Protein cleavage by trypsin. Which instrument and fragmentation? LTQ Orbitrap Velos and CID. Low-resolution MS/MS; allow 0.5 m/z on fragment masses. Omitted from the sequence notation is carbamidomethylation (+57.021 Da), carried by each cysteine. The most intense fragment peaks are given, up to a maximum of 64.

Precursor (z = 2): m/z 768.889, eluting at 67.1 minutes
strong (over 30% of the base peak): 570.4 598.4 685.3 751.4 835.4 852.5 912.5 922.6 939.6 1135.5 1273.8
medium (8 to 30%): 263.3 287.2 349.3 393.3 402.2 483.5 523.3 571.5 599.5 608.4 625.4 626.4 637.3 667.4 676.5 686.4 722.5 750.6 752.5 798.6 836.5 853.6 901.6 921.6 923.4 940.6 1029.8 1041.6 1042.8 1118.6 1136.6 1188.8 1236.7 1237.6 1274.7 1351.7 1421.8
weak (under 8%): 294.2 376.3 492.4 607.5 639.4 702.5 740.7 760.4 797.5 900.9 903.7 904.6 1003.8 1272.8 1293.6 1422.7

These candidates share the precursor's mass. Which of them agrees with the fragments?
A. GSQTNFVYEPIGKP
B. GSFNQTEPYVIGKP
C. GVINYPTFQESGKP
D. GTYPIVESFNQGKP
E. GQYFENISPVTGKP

Option E: GQYFENISPVTGKP.

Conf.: near certain, 99%
What each peak is: {"402.2": "y4", "598.4": "y6 +PV", "685.3": "y7 +S", "798.6": "y8 +I", "912.5": "y9 +N", "1041.6": "y10 +E", "1188.8": "y11 +F", "1351.7": "y12 +Y", "676.5": "y12(2+)", "740.7": "y13(2+) +Q", "349.3": "b3 +GQY", "625.4": "b5 +FE", "852.5": "b7 +NI", "939.6": "b8 +S", "1135.5": "b10 +PV", "1236.7": "b11 +T", "1293.6": "b12 +G", "1421.8": "b13 +K", "607.5": "b5-H2O", "608.4": "b5-NH3", "722.5": "b6-NH3", "835.4": "b7-NH3", "921.6": "b8-H2O", "1118.6": "b10-NH3", "667.4": "y7-H2O or y12-H2O(2+)", "599.5": "y6 13C", "686.4": "y7 13C", "836.5": "b7-NH3 13C", "853.6": "b7 13C", "940.6": "b8 13C", "1136.6": "b10 13C", "1237.6": "b11 13C", "1422.7": "b13 13C"}